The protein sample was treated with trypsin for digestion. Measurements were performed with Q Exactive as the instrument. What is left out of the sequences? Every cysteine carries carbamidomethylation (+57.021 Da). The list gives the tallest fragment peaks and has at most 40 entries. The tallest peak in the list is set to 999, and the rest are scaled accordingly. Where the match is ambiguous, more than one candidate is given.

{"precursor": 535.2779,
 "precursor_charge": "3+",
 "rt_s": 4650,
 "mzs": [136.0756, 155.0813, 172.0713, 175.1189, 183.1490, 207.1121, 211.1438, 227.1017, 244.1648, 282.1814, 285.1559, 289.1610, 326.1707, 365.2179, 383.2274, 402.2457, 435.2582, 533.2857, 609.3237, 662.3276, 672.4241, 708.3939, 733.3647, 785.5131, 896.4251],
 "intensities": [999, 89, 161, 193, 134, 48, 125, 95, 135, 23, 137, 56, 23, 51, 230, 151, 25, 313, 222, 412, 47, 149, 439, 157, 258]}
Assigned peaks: 175.1189 y1 +R | 289.1610 y2 +N | 402.2457 y3 +L | 533.2857 y4 +M | 662.3276 y5 +E | 733.3647 y6 +A | 896.4251 y7 +Y | 211.1438 b2 +PI | 282.1814 b3 +A | 383.2274 b4 +T | 609.3237 b6 +PE | 708.3939 b7 +V | 365.2179 b4-H2O | 183.1490 a2 | 227.1017 internal PE | 326.1707 internal PEV | 136.0756 imm Y
Best candidate: PIATPEVYAEMLNR
Probability correct: 99%
Chemical formula: C71H114N18O22S | Explained intensity: 83% | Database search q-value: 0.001 | Measured neutral mass: 1602.812 Da | Residues the ladder does not order: P1-I2, P5-E6